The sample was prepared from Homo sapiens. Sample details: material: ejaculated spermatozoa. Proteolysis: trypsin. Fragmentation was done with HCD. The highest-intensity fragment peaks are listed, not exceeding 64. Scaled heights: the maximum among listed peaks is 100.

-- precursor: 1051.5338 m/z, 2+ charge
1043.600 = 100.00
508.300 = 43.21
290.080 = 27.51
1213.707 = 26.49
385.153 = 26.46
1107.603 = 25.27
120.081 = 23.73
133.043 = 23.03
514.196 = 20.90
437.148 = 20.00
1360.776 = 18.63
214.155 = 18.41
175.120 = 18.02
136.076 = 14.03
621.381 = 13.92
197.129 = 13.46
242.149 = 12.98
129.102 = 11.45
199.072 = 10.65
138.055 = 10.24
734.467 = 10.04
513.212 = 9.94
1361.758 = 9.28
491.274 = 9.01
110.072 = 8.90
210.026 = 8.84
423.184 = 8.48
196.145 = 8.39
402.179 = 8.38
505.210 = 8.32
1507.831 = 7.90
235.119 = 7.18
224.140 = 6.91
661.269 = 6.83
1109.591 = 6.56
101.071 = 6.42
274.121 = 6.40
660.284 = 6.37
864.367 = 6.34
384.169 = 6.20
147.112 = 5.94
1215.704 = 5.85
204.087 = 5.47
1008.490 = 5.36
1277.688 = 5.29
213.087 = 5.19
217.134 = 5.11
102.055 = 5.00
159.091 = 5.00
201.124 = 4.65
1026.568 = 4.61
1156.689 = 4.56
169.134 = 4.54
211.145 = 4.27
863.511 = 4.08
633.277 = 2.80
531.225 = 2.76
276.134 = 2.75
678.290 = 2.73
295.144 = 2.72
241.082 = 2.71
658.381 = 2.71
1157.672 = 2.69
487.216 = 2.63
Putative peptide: QLC(cam)EFFGIPM(ox)EILPHVR
ID confidence: 0.99
Modified residues: carbamidomethylation on C3 and oxidation on M10 | Chemical formula: C96H148N24O25S2 | Bond coverage: 11 of 16 | Source protein: Glycerol kinase 3 (GK3, Q14409)
Assigned peaks:
1043.600 = 100.00 (y9-CH4SO)
508.300 = 43.21 (y4)
290.080 = 27.51 (internal-C(cam)E)
1213.707 = 26.49 (y11-CH4SO)
385.153 = 26.46 (b3-NH3)
1107.603 = 25.27 (y9)
120.081 = 23.73 (immonium F)
133.043 = 23.03 (immonium C(cam))
514.196 = 20.90 (b4-NH3)
437.148 = 20.00 (internal-C(cam)EF)
1360.776 = 18.63 (y12-CH4SO)
214.155 = 18.41 (a2)
175.120 = 18.02 (y1)
136.076 = 14.03 (?)
621.381 = 13.92 (y5)
197.129 = 13.46 (?)
242.149 = 12.98 (b2)
129.102 = 11.45 (?)
199.072 = 10.65 (?)
138.055 = 10.24 (?)
734.467 = 10.04 (y6)
513.212 = 9.94 (b4-H2O)
1361.758 = 9.28 (?)
491.274 = 9.01 (y4-NH3)
110.072 = 8.90 (immonium H)
210.026 = 8.84 (?)
423.184 = 8.48 (?)
196.145 = 8.39 (?)
402.179 = 8.38 (b3)
505.210 = 8.32 (?)
1507.831 = 7.90 (?)
235.119 = 7.18 (internal-PH)
224.140 = 6.91 (b2-H2O)
661.269 = 6.83 (b5-NH3)
1109.591 = 6.56 (?)
101.071 = 6.42 (a1)
274.121 = 6.40 (internal-LC(cam))
660.284 = 6.37 (b5-H2O)
864.367 = 6.34 (b7-H2O)
384.169 = 6.20 (b3-H2O)
147.112 = 5.94 (?)
1215.704 = 5.85 (?)
204.087 = 5.47 (?)
1008.490 = 5.36 (?)
1277.688 = 5.29 (y11)
213.087 = 5.19 (?)
217.134 = 5.11 (?)
102.055 = 5.00 (immonium E)
159.091 = 5.00 (?)
201.124 = 4.65 (?)
1026.568 = 4.61 (?)
1156.689 = 4.56 (y10-CH4SO)
169.134 = 4.54 (?)
211.145 = 4.27 (internal-IP)
863.511 = 4.08 (y7)
633.277 = 2.80 (?)
531.225 = 2.76 (b4)
276.134 = 2.75 (?)
678.290 = 2.73 (b5)
295.144 = 2.72 (internal-FF)
241.082 = 2.71 (?)
658.381 = 2.71 (?)
1157.672 = 2.69 (?)
487.216 = 2.63 (?)